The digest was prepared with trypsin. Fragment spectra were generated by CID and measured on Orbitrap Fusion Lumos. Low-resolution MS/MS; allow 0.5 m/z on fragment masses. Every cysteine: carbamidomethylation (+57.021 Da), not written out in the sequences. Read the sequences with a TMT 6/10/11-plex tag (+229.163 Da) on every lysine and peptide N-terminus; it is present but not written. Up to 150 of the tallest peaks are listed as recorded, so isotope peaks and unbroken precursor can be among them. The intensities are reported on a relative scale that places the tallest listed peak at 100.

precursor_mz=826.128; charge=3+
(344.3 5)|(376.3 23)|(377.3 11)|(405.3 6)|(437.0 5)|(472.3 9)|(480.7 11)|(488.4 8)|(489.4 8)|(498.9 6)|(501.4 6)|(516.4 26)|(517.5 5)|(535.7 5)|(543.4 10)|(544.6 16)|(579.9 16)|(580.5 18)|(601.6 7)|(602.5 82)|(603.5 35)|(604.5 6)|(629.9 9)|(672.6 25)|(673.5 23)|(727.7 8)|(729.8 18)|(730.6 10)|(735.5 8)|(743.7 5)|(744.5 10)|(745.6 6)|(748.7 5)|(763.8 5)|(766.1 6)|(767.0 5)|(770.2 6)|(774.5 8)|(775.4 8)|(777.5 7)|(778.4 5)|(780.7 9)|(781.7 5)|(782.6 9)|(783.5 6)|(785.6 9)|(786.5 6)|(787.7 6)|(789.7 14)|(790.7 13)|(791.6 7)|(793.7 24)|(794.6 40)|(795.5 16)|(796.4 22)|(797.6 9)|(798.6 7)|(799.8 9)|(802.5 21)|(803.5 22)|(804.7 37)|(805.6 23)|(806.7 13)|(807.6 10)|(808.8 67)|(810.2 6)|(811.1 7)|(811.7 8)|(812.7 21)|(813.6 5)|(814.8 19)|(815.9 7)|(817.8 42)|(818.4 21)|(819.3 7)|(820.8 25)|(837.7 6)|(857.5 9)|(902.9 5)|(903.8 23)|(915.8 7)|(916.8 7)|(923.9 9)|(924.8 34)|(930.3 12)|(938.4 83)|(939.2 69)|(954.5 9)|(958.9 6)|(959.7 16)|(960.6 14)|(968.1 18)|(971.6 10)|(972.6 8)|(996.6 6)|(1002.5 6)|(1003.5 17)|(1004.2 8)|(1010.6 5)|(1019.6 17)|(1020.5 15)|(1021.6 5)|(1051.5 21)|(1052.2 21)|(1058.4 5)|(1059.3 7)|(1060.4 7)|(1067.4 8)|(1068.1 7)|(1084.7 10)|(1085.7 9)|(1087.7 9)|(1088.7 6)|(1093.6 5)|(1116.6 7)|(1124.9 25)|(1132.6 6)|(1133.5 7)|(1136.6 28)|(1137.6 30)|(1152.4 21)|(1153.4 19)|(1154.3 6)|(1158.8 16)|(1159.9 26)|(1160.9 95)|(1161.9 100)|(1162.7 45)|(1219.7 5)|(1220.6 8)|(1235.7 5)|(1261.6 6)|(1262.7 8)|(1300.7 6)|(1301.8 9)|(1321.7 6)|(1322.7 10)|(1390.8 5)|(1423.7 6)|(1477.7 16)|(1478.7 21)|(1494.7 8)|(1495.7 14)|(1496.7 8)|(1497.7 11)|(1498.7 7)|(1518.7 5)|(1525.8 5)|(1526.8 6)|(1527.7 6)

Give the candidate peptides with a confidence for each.
  NQAEMSELSVAQKPEK (99%)

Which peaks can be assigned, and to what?
938.4 b13^2, 602.5 y3, 603.5 y3 iso1, 376.3 y1, 803.5 b5, 1051.5 b15^2, 729.8 y9^2, 1019.6 b7, 544.6 y5^2, 959.7 y4, 1158.8 y6, 543.4 b3, 472.3 b2, 1087.7 y5, 1067.4 y15^2, 1088.7 y5 iso1, 1132.6 b8, 837.7 y11^2, 1002.5 b7-NH3, 344.3 b1, 1219.7 b9

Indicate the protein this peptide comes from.
Isoform 3 of Zinc finger CCCH domain-containing protein 14 (ZC3H14, Q6PJT7-3), residues 425 to 440 (not unique: other genes encoding it, 1).

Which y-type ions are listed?
y1, y3, y4, y5, y6, y9, y11 and y15.